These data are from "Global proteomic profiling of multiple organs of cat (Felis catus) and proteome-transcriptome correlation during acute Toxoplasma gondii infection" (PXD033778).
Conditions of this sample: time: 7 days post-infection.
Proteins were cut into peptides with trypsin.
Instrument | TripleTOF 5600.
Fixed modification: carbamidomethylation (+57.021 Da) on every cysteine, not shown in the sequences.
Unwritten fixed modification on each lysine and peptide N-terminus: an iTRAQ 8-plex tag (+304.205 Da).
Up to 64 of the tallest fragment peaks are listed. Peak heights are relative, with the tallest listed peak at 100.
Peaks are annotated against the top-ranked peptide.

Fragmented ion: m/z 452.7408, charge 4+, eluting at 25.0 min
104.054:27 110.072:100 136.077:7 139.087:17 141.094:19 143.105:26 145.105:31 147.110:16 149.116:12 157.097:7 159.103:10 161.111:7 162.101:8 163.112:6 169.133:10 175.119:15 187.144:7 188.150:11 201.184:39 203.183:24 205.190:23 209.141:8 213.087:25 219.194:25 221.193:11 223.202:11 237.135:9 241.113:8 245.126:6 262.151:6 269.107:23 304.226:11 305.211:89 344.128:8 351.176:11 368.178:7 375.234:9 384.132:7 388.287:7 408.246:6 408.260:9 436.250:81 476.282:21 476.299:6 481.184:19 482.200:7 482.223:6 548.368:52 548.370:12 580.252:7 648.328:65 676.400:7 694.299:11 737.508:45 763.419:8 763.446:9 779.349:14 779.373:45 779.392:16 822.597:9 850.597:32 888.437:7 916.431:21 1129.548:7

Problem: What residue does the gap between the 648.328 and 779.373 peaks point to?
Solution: Measured gap 131.045 versus residue mass 131.040: a match to methionine (M).

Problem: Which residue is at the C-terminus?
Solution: Lysine, written K.

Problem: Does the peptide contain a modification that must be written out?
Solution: No modification to report.

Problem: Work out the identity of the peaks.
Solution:
ion	m/z
immonium M	104.054
immonium H	110.072
intact tag	305.211
internal PDM	344.128
internal HVN	351.176
internal MHV	368.178
internal DMH	384.132
a1	408.260
b1	436.250
internal PDMH	481.184
y2	548.370
internal PDMHV	580.252
b3	648.328
internal PDMHVN	694.299
b4	779.373
a5	888.437
b5	916.431
b7	1129.548

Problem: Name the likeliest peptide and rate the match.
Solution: MPDMHVNMPK
P(correct): 0.99

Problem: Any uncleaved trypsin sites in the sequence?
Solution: No, none.